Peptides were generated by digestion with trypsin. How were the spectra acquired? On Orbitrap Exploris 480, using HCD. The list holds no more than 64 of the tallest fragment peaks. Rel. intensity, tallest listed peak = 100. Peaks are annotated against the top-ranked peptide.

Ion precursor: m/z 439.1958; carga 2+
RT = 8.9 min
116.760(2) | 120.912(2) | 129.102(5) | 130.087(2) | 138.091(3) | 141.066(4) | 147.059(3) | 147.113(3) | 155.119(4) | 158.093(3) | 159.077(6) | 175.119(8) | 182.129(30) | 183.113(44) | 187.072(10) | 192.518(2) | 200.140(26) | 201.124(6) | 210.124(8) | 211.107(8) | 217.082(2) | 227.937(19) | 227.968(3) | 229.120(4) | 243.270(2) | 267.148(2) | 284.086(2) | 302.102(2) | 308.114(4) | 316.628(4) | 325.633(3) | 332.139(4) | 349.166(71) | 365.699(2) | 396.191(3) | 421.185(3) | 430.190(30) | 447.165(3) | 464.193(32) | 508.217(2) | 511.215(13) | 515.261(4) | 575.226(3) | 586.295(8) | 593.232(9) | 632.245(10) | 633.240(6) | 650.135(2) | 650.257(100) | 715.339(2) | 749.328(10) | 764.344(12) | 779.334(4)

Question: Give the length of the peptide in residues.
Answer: 7 amino acid residues.

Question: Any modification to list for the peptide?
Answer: Yes, it carries propionamide on C6.

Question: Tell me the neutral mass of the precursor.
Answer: Using (m/z − 1.00728) × 2, the mass is 876.377 Da.

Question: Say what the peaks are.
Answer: 175.119: y1 +R, 349.166: y2 +C(pam), 464.193: y3 +D, 593.232: y4 +E, 650.257: y5 +G, 325.633: y5(2+), 749.328: y6 +V, 158.093: y1-17, 332.139: y2-17, 447.165: y3-17, 575.226: y4-18, 632.245: y5-18, 316.628: y5-18(2+), 210.124: b2-18, 211.107: b2-17, 267.148: b3-18, 396.191: b4-18, 511.215: b5-18, 200.140: a2, 430.190: p-18(2+), 159.077: GE-28 internal, 187.072: GE internal

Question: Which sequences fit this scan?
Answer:
* QVGEDC(pam)R, high

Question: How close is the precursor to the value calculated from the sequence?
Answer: Calculated m/z 439.1953 implies an error of +1.2 ppm.

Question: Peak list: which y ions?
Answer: y1, y2, y3, y4, y5 and y6.